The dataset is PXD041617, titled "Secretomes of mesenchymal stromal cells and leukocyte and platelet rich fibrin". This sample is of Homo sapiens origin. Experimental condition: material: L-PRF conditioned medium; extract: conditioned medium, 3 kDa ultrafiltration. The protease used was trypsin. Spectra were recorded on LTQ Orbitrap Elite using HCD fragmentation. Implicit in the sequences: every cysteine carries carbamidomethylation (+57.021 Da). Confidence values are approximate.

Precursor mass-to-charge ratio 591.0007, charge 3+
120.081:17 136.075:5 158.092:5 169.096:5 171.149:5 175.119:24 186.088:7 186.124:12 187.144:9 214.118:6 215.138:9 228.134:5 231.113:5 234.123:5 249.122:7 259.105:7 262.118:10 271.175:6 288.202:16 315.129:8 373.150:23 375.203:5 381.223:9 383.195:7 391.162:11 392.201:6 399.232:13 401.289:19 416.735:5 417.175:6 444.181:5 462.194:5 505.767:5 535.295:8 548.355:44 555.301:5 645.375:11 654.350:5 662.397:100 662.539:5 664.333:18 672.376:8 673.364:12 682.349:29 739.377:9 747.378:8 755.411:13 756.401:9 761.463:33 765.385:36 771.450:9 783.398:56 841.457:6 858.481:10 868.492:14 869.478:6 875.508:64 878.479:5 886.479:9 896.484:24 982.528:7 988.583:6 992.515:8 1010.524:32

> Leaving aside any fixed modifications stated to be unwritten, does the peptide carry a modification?
No, none to report.

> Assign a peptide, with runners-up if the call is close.
ELRPGETLNVNFLLR
Confidence: 99%

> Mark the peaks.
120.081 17 Imm-F
136.075 5 ?
158.092 5 y1-NH3
169.096 5 ?
171.149 5 ?
175.119 24 y1
186.088 7 ?
186.124 12 internal NV-CO
187.144 9 ?
214.118 6 internal NV
215.138 9 a2
228.134 5 internal LN
231.113 5 ?
234.123 5 internal NF-CO
249.122 7 ?
259.105 7 ?
262.118 10 internal NF
271.175 6 y2-NH3
288.202 16 y2
315.129 8 ?
373.150 23 ?
375.203 5 internal NFL
381.223 9 b3-H2O
383.195 7 b7-H2O^2
391.162 11 ?
392.201 6 b7^2
399.232 13 b3
401.289 19 y3
416.735 5 ?
417.175 6 ?
444.181 5 ?
462.194 5 ?
505.767 5 b9^2
535.295 8 b5-H2O
548.355 44 y4
555.301 5 b10^2
645.375 11 y5-NH3
654.350 5 ?
662.397 100 y5
662.539 5 ?
664.333 18 b6-H2O
672.376 8 ?
673.364 12 ?
682.349 29 b6
739.377 9 ?
747.378 8 ?
755.411 13 ?
756.401 9 ?
761.463 33 y6
765.385 36 b7-H2O
771.450 9 ?
783.398 56 b7
841.457 6 ?
858.481 10 y7-NH3
868.492 14 a8
869.478 6 ?
875.508 64 y7
878.479 5 b8-H2O
886.479 9 ?
896.484 24 b8
982.528 7 a9
988.583 6 y8
992.515 8 b9-H2O
1010.524 32 b9